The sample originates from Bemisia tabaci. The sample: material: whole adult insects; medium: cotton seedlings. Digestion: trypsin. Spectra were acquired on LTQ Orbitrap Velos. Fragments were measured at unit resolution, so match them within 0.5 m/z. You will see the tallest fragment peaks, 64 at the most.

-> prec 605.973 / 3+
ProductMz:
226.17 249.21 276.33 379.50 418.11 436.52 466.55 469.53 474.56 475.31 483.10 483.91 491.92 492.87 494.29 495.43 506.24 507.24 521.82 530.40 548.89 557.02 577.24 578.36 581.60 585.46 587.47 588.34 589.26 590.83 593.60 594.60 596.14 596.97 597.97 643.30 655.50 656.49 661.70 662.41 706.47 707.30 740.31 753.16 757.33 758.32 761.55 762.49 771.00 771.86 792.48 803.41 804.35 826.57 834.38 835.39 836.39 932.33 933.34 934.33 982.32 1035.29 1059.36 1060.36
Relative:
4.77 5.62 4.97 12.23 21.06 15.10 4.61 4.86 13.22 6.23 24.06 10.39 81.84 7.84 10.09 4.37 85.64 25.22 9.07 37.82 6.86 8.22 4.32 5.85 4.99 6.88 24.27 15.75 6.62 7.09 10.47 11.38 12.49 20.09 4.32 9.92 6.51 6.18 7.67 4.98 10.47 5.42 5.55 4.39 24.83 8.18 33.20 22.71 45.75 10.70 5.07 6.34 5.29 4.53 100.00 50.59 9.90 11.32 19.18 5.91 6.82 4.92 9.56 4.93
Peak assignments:
494.29: y4
834.38: y7
418.11: y7++
1059.36: y9
530.40: y9++
587.47: y10++
706.47: y12++
771.00: y13++
557.02: y14+++
276.33: b2
506.24: b4
643.30: b5
757.33: b6
379.50: b6++
982.32: b8
491.92: b8++
661.70: b11++
740.31: b6-NH3
495.43: y4 isotope
507.24: b4 isotope
758.32: b6 isotope
1060.36: y9 isotope
Likeliest peptide: FKETHNPQPQDFLSK
Estimated probability: 0.99
Explained intensity: 56%; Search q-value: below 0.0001; Species: Bemisia tabaci